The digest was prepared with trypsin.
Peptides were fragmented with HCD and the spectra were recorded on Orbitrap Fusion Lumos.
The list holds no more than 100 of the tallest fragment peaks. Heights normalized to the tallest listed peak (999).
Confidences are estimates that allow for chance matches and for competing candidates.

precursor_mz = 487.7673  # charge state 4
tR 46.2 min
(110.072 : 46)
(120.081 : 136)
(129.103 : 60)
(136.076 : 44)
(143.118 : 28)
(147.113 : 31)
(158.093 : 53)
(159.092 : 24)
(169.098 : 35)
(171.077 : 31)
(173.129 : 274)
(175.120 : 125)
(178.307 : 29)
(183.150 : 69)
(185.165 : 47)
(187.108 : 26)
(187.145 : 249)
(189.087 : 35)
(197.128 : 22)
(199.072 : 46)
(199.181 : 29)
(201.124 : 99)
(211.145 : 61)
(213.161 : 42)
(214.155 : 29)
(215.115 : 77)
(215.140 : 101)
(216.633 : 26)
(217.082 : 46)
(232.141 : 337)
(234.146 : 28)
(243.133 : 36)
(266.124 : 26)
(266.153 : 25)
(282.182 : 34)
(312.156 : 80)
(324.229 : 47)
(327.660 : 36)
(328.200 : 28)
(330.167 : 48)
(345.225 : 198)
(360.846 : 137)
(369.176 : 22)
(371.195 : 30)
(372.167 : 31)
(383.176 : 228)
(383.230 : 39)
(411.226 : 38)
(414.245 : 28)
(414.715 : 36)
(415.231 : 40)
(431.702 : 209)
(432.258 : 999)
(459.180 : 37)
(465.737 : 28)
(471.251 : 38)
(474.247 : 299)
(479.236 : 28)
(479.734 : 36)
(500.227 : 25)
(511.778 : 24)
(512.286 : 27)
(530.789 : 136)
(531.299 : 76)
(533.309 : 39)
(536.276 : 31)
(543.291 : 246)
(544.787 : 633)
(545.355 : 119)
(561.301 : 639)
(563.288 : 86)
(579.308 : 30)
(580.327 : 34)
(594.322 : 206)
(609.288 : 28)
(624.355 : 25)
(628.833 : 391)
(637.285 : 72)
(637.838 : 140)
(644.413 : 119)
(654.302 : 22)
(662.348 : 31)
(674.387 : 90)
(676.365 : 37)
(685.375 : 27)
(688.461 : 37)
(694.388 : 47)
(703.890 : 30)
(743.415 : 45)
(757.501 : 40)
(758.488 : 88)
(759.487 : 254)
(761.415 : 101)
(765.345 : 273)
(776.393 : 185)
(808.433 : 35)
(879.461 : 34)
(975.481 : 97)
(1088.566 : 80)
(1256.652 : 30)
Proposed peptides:
1. FSHQHQPLLVSLESLGR | 99%
Mods: none
Calculated mass: 1947.0326 Da
Explained intensity: 70%
Bond coverage: 14 of 16
Neutral mass: 1947.040 Da
Residues the ladder does not order: F1-H3
Fragment matches: 110.072 [immonium H]; 120.081 [immonium F]; 158.093 [y1-NH3+]; 169.098 [internal-VS-H2O]; 173.129 [internal-SL-CO]; 175.120 [y1+]; 183.150 [internal-PL-CO]; 185.165 [internal-LV-CO]; 187.108 [internal-VS]; 189.087 [internal-ES-CO]; 199.072 [internal-ES-H2O]; 201.124 [internal-SL]; 211.145 [internal-PL]; 213.161 [internal-LV]; 215.115 [y2-NH3+]; 215.140 [internal-LE-CO]; 216.633 [y4++]; 217.082 [internal-ES]; 232.141 [y2+]; 243.133 [internal-LE]; 266.124 [internal-HQ]; 312.156 [internal-SLE-H2O]; 324.229 [internal-PLL]; 328.200 [y3-NH3+]; 330.167 [internal-SLE]; 345.225 [y3+]; 372.167 [b3+]; 383.176 [b6++]; 414.245 [y4-H2O+]; 415.231 [y4-NH3+]; 431.702 [b7++]; 432.258 [y4+]; 479.236 [b8-H2O++]; 479.734 [b8-NH3++]; 500.227 [b4+]; 536.276 [b9-NH3++]; 543.291 [y5-H2O+]; 544.787 [b9++]; 561.301 [y5+]; 594.322 [b10++]; 609.288 [a5+]; 628.833 [b11-H2O++]; 637.285 [b5+]; 637.838 [b11++]; 674.387 [y6+]; 685.375 [b12-H2O++]; 761.415 [y7+]; 765.345 [b6+]; 975.481 [b8+]; 1088.566 [b9+]; 1256.652 [b11-H2O+]